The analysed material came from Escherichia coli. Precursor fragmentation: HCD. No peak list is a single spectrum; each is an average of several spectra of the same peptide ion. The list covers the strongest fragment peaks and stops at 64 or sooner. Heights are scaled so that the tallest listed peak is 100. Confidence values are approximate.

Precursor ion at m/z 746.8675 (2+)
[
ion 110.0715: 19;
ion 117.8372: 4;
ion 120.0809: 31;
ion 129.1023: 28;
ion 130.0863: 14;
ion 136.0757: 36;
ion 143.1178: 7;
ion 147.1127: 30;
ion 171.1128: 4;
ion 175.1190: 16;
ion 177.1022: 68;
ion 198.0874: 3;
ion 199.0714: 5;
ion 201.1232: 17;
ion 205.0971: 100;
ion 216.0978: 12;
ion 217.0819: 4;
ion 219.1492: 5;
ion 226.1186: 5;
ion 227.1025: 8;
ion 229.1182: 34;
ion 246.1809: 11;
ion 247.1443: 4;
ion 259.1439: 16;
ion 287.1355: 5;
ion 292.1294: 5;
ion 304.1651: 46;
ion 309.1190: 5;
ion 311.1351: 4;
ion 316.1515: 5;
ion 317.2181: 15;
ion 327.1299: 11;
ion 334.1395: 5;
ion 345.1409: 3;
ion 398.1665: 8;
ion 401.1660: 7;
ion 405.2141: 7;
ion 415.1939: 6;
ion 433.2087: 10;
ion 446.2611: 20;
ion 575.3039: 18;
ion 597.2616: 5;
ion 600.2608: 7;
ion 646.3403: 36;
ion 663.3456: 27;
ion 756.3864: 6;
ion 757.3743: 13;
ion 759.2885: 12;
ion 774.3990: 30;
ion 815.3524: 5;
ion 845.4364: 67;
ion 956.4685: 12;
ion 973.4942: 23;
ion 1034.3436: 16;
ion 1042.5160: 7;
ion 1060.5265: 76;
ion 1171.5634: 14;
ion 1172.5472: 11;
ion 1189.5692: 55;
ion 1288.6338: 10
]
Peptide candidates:
  GFVESQAQAEEAVK, 99%
Elemental formula: C64H101N17O24
What each peak is:
[
ion 110.0715: 19 none;
ion 117.8372: 4 none;
ion 120.0809: 31 Imm-F;
ion 129.1023: 28 y1-H2O;
ion 130.0863: 14 y1-NH3;
ion 136.0757: 36 none;
ion 143.1178: 7 int. AV-CO;
ion 147.1127: 30 y1;
ion 171.1128: 4 int. AV;
ion 175.1190: 16 none;
ion 177.1022: 68 a2;
ion 198.0874: 3 int. SQ-H2O;
ion 199.0714: 5 int. ES-H2O;
ion 201.1232: 17 int. VE-CO;
ion 205.0971: 100 b2;
ion 216.0978: 12 int. SQ;
ion 217.0819: 4 int. ES;
ion 219.1492: 5 int. FV-CO;
ion 226.1186: 5 none;
ion 227.1025: 8 none;
ion 229.1182: 34 int. VE;
ion 246.1809: 11 y2;
ion 247.1443: 4 int. FV;
ion 259.1439: 16 none;
ion 287.1355: 5 int. SQA;
ion 292.1294: 5 none;
ion 304.1651: 46 b3;
ion 309.1190: 5 none;
ion 311.1351: 4 none;
ion 316.1515: 5 int. VES;
ion 317.2181: 15 y3;
ion 327.1299: 11 int. ESQ-H2O;
ion 334.1395: 5 none;
ion 345.1409: 3 int. ESQ;
ion 398.1665: 8 none;
ion 401.1660: 7 int. AEEA;
ion 405.2141: 7 a4;
ion 415.1939: 6 b4-H2O;
ion 433.2087: 10 b4;
ion 446.2611: 20 y4;
ion 575.3039: 18 y5;
ion 597.2616: 5 none;
ion 600.2608: 7 none;
ion 646.3403: 36 y6;
ion 663.3456: 27 none;
ion 756.3864: 6 y7-H2O;
ion 757.3743: 13 y7-NH3;
ion 759.2885: 12 none;
ion 774.3990: 30 y7;
ion 815.3524: 5 none;
ion 845.4364: 67 y8;
ion 956.4685: 12 y9-NH3;
ion 973.4942: 23 y9;
ion 1034.3436: 16 none;
ion 1042.5160: 7 y10-H2O;
ion 1060.5265: 76 y10;
ion 1171.5634: 14 y11-H2O;
ion 1172.5472: 11 y11-NH3;
ion 1189.5692: 55 y11;
ion 1288.6338: 10 y12
]